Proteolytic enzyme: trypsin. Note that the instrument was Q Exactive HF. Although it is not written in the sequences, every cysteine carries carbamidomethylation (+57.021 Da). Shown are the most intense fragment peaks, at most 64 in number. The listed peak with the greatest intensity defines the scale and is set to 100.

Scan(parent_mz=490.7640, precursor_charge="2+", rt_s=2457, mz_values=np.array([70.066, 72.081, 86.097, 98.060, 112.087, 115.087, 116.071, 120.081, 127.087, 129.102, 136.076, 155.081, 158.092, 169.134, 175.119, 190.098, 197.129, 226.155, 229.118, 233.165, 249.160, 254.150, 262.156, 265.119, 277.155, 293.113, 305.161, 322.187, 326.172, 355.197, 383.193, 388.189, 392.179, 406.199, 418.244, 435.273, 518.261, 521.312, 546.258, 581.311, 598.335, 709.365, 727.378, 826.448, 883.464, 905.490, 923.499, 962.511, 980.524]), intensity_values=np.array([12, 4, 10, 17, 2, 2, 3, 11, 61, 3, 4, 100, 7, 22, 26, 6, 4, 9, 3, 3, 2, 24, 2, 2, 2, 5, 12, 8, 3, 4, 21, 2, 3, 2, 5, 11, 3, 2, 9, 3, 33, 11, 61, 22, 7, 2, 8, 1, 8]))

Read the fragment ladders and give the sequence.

The 2+ precursor at m/z 490.7640 corresponds to a neutral mass of 979.513 Da.

y-ion ladder, read starting at the C-terminus, from H2O plus a proton (19.018):
y1 175.119: +156.101 = R
y3 435.273: +260.154 = a gap that fits F + L/I (order open)
y4 598.335: +163.062 = Y
y5 727.378: +129.043 = E
y6 826.448: +99.070 = V
y7 883.464: +57.016 = G
Last y -> MH+ (whole peptide): 97.06 = P

Here is the b series, read from the N-terminus and starting from a proton (1.007):
b2 155.081: +154.074 = a gap that fits G + P (order open)
b3 254.150: +99.069 = V
b4 383.193: +129.043 = E
b5 546.258: +163.065 = Y
Step from the last b ion to MH+ less water: 416.25 = a gap (residues unknown)

Result: PGVEY[260.154 Da]R, incomplete where a mass is shown.

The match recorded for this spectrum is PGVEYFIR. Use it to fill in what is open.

260.154 = FI (calculated 260.152)
Calculated mass 979.513 Da; observed 979.513 Da.

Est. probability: 0.95
Marked peaks: 175.119 is y1+ +R, 435.273 is y3+ +FI, 598.335 is y4+ +Y, 727.378 is y5+ +E, 826.448 is y6+ +V, 883.464 is y7+ +G, 155.081 is b2+ +PG, 254.150 is b3+ +V, 383.193 is b4+ +E, 546.258 is b5+ +Y, 158.092 is y1-NH3+, 418.244 is y3-NH3+, 581.311 is y4-NH3+, 709.365 is y5-H2O+, 127.087 is a2+, 226.155 is a3+, 355.197 is a4+, 518.261 is a5+, 980.524 is p+, 229.118 is int(VE), 265.119 is int(EY-CO), 293.113 is int(EY), 392.179 is int(VEY), 70.066 is imm(P), 72.081 is imm(V), 86.097 is imm(L/I), 112.087 is imm(R-NH3), 120.081 is imm(F), 136.076 is imm(Y)